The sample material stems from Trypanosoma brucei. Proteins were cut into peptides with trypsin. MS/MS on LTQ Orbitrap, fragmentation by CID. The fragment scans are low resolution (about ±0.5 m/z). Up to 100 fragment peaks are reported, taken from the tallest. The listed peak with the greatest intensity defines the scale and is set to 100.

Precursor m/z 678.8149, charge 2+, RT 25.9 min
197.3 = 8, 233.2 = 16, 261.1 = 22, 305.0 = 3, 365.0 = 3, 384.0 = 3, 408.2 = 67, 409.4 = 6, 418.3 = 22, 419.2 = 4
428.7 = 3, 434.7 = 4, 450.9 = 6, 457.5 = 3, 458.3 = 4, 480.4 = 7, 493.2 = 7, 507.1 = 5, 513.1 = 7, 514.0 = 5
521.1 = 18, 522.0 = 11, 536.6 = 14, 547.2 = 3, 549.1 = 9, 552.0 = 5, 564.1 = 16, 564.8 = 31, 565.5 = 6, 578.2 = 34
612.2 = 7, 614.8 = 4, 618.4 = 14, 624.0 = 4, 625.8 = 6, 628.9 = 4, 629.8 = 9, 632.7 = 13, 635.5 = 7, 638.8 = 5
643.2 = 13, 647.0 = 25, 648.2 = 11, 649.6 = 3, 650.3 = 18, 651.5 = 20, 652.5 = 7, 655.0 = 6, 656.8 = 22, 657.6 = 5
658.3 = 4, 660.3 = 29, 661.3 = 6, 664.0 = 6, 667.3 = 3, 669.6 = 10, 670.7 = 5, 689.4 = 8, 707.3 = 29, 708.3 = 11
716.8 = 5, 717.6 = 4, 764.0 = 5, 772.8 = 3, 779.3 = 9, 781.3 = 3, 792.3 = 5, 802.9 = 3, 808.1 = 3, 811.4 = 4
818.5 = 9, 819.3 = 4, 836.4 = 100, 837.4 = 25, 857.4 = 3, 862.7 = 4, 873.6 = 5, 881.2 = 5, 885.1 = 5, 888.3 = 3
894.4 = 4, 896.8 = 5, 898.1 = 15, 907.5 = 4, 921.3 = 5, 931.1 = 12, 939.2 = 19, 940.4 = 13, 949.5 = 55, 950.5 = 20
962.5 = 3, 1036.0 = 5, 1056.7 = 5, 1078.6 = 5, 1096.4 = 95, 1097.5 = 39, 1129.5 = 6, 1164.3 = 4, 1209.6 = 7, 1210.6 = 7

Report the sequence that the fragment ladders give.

Precursor (2+) at m/z 678.8149: neutral mass 1355.615 Da.

y series from the C-terminal end, starting value H2O + H+ (19.018):
y ion 418.3: +399.3 = an open gap
y ion 578.2: +159.9 = C(+57.02)
y ion 707.3: +129.1 = E
y ion 836.4: +129.1 = E
y ion 949.5: +113.1 = L/I
y ion 1096.4: +146.9 = F
y ion 1209.6: +113.2 = L/I
MH+ minus the last y ion: 147.0 = a gap consistent with F, or M(+15.99)

b series (read from the N-terminus; start 1.007, a proton):
b2 261.1: +260.1 = possibly E + M, or F + L/I, or L/I + M(+15.99), or P + Y (order not shown)
b3 408.2: +147.1 = F
b4 521.1: +112.9 = L/I
b5 650.3: +129.2 = E
b6 779.3: +129.0 = E
b7 939.2: +159.9 = C(+57.02)
Delta (MH+ - H2O - last b): 399.4 = an open gap

From these steps alone: <gap 147.0>LFLEEC(+57.02)<gap 399.3>. Mass does not tell L from I, so L stands for either.

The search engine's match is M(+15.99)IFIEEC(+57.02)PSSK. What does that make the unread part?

147.0 Da is M(+15.99), whose residues add up to 147.035.
399.3 Da is PSSK, whose residues add up to 399.212.
Peptide mass: 1355.610 Da (calculated).

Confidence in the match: almost certain
Annotated peaks: {"418.3": "y4", "578.2": "y5", "707.3": "y6", "836.4": "y7", "949.5": "y8", "1096.4": "y9", "549.1": "y9++", "1209.6": "y10", "261.1": "b2", "408.2": "b3", "521.1": "b4", "650.3": "b5", "779.3": "b6", "939.2": "b7", "1078.6": "y9-H2O", "233.2": "a2", "493.2": "a4", "669.6": "precursor-H2O++", "409.4": "b3 iso1", "419.2": "y4 iso1", "708.3": "y6 iso1", "837.4": "y7 iso1", "940.4": "b7 iso1", "950.5": "y8 iso1", "1097.5": "y9 iso1"}